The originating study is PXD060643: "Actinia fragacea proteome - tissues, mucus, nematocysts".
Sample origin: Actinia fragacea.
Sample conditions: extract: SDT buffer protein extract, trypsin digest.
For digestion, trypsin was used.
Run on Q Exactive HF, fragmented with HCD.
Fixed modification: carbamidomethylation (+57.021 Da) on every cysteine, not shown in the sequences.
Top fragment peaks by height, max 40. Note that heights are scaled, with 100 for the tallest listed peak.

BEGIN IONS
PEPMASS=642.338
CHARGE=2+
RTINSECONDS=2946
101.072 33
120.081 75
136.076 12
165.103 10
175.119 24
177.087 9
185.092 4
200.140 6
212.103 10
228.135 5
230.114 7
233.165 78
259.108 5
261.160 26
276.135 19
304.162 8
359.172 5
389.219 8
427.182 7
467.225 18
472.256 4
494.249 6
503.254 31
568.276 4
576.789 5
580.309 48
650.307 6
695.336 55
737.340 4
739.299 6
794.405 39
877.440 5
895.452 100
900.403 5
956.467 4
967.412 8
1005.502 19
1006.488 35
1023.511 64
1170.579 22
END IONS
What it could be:
  FFTAVEVTAGNK (prob. 0.55)
  other (prob. 0.45)
Fragment annotation:
b4	467.23
b6	695.34
b7	794.41
b8	895.45
b10	1023.51
b8-H2O	877.44
b10-H2O	1005.50
int. TAG-H2O	212.10
int. TAG	230.11
F immonium	120.08